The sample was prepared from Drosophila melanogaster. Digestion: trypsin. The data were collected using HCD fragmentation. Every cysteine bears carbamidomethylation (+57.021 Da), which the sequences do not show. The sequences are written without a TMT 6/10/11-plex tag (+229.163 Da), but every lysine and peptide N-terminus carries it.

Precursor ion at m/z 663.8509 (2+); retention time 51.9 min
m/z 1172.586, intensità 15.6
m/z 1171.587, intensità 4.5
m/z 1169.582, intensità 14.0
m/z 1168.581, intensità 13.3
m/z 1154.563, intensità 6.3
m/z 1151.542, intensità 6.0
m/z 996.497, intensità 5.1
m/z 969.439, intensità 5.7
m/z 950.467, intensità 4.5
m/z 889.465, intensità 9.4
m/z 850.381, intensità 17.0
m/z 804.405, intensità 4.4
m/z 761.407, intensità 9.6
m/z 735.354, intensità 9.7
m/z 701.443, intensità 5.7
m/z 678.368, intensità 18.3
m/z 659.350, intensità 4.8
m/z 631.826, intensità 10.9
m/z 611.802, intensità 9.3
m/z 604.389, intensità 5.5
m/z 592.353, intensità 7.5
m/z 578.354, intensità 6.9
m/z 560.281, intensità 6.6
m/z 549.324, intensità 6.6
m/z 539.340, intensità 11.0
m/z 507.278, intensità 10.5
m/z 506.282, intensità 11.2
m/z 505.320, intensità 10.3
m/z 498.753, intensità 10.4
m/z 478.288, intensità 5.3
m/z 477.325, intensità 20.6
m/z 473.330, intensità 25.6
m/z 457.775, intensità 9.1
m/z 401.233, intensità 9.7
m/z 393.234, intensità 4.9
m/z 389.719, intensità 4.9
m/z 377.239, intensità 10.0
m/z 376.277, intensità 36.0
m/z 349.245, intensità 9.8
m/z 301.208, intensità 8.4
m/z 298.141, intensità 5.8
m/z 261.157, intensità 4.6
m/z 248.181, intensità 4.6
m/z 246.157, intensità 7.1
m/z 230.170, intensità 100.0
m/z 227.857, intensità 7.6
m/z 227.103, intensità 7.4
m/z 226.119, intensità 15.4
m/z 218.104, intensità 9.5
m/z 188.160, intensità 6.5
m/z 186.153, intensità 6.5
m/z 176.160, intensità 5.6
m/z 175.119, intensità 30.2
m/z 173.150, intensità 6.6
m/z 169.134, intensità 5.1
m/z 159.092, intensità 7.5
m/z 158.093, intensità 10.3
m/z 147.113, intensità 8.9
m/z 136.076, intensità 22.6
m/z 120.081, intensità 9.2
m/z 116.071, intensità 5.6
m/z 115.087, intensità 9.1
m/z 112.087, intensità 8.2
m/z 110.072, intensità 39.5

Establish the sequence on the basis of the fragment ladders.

In neutral form, the 2+ precursor at m/z 663.8509 has a mass of 1325.687 Da.

Starting from water plus a proton (19.018), the y series reads from the C-terminus:
y1 376.277: +357.259 = K(+229.16)
y2 477.325: +101.048 = T
y3 592.353: +115.028 = D
y? 950.467: +358.114 = a gap of unknown composition
From the last y ion to the whole peptide (MH+): 376.23 = F with the terminal +229.16

Stepping through the b ions from the N-terminus, beginning from a proton (1.007):
b1 377.239: +376.232 = F with the terminal +229.16
b2 506.282: +129.043 = E
b4 735.354: +229.072 = a gap that could be D + N
b5 850.381: +115.027 = D
The gap from the last b ion to the whole peptide (MH+, less water) is 458.30, which corresponds to a gap that could be K(+229.16) + T

What the steps support is FE(229.072 Da)DTK; they leave the rest open.

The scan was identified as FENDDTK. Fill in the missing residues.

The gap of 229.072 is ND, calculated 229.070.
The peptide's calculated mass is 1325.687 Da.

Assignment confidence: 99%
Peak labels:
imm(F) 120.081
cleaved tag 230.170
a1 349.245
y1 376.277
b1 377.239
y2 477.325
a2 478.288
b2 506.282
y3 592.353
b4 735.354
b5 850.381
y6 950.467